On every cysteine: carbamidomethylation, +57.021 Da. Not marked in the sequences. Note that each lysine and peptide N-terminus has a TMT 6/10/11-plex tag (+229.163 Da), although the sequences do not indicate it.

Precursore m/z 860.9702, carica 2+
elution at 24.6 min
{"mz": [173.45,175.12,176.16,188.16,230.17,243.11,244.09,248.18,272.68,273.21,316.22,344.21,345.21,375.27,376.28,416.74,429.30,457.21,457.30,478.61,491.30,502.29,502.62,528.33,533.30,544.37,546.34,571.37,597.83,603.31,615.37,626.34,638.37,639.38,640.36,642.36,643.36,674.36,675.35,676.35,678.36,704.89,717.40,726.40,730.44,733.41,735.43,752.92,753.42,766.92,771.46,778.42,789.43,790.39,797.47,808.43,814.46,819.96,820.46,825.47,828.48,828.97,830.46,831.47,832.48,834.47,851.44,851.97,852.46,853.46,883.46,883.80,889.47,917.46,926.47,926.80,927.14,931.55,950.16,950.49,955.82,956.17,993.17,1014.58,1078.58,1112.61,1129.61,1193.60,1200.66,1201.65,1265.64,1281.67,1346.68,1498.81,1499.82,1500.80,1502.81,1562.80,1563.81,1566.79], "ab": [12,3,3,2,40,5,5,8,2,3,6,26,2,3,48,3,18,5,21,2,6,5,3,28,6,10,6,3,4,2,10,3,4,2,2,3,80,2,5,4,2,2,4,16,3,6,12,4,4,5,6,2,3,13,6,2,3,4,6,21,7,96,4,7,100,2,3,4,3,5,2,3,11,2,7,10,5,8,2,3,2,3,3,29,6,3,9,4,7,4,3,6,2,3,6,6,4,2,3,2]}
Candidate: NIAN(+0.98)M(+15.99)VPPFDK
How sure: 0.99
Lower-ranked matches: none found
Modifications: deamidation on N4 and oxidation on M5 | Formula: C72[13C]8H127N15[15N]2O22S | Matched intensity: 69% | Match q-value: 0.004
Annotation: 376.28 (y1), 491.30 (y2), 638.37 (y3), 735.43 (y4), 832.48 (y5), 416.74 (y5^2+), 931.55 (y6), 1078.58 (y7), 1193.60 (y8), 344.21 (b1), 457.30 (b2), 528.33 (b3), 643.36 (b4), 790.39 (b5), 889.47 (b6), 814.46 (y5-18), 1014.58 (y7-64), 1129.61 (y8-64), 626.34 (b4-17), 726.40 (b5-64), 825.47 (b6-64), 1281.67 (b10-64), 316.22 (a1), 429.30 (a2), 615.37 (a4), 828.97 (parent-64^2+), 851.97 (parent-18^2+), 852.46 (parent-17^2+), 457.21 (int PPFD), 230.17 (whole tag)

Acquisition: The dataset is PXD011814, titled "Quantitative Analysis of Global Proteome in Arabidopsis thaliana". Sample source (organism): Arabidopsis thaliana. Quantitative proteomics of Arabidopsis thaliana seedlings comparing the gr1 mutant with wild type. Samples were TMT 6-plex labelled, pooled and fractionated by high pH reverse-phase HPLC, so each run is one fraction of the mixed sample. The sample: material: seedling. Protease used: trypsin. Instrument: Q Exactive, HCD.